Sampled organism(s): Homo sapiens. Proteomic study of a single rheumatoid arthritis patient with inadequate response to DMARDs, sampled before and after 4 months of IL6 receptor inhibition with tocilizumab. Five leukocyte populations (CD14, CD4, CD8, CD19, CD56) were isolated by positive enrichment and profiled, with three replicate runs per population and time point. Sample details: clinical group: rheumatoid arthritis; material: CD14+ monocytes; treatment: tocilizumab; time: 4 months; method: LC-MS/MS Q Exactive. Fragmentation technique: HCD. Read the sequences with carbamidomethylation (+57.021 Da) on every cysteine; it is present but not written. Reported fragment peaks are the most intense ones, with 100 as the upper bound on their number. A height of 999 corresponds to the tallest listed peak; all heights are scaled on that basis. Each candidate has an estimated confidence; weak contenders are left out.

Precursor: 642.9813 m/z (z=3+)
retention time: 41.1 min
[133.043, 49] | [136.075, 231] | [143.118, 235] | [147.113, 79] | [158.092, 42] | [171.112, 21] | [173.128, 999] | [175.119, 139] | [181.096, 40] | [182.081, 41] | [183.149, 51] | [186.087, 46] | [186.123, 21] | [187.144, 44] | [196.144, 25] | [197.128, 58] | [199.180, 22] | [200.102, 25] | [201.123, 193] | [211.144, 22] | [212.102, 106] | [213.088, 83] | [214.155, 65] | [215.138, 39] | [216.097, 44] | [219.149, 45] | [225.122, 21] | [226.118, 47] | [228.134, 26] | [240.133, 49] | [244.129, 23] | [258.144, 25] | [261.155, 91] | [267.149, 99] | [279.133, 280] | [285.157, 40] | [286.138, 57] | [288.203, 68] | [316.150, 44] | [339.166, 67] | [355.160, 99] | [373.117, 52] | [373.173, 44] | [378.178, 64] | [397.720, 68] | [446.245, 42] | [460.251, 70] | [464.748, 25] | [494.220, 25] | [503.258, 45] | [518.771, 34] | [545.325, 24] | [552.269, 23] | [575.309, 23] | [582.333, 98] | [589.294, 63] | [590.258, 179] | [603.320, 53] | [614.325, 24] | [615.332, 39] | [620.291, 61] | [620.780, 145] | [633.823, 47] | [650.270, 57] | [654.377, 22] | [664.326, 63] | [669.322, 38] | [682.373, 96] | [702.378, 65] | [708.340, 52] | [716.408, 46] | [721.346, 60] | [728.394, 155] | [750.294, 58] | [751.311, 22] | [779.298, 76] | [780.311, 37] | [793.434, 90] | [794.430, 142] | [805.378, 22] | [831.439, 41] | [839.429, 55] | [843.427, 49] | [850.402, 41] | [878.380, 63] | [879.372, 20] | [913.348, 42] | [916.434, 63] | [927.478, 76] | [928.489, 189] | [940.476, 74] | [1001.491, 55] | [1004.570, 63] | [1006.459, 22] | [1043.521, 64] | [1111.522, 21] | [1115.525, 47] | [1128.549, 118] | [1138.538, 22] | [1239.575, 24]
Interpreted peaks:
| m/z | ion |
|---|---|
| 147.113 | y1 |
| 173.128 | a2 |
| 201.123 | b2 |
| 244.129 | y2-NH3 |
| 261.155 | y2 |
| 285.157 | int(GIN) |
| 286.138 | int(IDG) |
| 316.150 | b3 |
| 355.160 | b4-H2O |
| 373.173 | b4 |
| 460.251 | y4 |
| 589.294 | y5 |
| 620.291 | y11-NH3++ |
| 664.326 | y12++ |
| 702.378 | y6 |
| 721.346 | y13++ |
| 839.429 | y7 |
| 940.476 | y8 |
| 1111.522 | y10-NH3 |
| 1128.549 | y10 |
| 1239.575 | y11-NH3 |
Best match: SIDGINAQGMTHLEAQNK - 99%
Chemical formula: C79H131N25O29S
Precursor error: -2.3 ppm
Explained intensity: 32%
Source protein: PDZ and LIM domain protein 5 (PDLIM5, Q96HC4)
Residues: 52-69
Organism: Homo sapiens
Neutral mass: 1925.922 Da